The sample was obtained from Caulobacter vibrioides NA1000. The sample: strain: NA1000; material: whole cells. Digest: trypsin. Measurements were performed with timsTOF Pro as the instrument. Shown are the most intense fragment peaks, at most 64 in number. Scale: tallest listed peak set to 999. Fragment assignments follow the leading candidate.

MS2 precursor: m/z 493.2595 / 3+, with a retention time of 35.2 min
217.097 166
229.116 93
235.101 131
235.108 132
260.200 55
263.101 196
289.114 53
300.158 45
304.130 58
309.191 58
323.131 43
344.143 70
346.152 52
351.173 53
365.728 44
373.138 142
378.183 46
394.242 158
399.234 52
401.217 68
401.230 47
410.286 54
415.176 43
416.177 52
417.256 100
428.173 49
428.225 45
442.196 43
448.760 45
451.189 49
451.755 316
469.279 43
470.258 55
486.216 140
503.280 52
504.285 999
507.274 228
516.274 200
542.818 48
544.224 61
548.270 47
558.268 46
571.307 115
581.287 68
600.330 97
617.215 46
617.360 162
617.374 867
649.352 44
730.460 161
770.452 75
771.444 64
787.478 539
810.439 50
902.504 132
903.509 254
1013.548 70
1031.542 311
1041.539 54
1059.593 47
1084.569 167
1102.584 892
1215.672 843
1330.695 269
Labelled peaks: 229.116: int(DL), 235.108: a2, 263.101: b2, 309.191: y5(2+), 365.728: y6(2+), 373.138: int(AEDG), 394.242: y7(2+), 417.256: y3, 451.755: y8(2+), 504.285: y4, 507.274: y9-H2O(2+), 516.274: y9(2+), 617.374: y5, 730.460: y6, 770.452: y7-NH3, 787.478: y7, 902.504: y8, 1013.548: y9-H2O, 1031.542: y9, 1084.569: y10-H2O, 1102.584: y10, 1215.672: y11, 1330.695: y12
Putative IDs:
- FDLAEDGLLSNKR (prob. 99%)
Elemental formula: C64H104N18O22
Precursor error: -0.4 ppm
Explained intensity: 71%
Cleavages seen: 10 of 12
Specificity: one end was not made by the enzyme